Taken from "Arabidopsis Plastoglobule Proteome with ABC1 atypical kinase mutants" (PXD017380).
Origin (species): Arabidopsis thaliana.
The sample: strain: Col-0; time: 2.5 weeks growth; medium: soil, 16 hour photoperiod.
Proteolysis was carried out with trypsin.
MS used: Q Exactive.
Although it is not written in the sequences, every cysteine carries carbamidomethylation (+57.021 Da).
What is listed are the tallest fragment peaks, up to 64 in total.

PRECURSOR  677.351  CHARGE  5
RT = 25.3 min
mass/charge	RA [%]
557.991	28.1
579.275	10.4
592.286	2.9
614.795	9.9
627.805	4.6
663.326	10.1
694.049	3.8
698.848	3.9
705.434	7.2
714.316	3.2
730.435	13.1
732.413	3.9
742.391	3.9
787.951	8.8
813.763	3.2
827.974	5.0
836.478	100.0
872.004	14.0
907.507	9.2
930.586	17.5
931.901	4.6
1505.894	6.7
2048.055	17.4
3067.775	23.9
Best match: EDPAPASSSSKDSPAAAAAPDGATATKPKPPPIGPK
Estimated probability: 0.60
Also possible: n/a
Identified fragments: y(17)(2+) 836.478, y(17)(3+) 557.991, y(9) 930.586, y(18)(2+) 872.004, y(15)(2+) 730.435, y(19)(2+) 907.507, y(16)(2+) 787.951, y(7) 705.434, y(17)-17(2+) 827.974, b(15)(2+) 714.316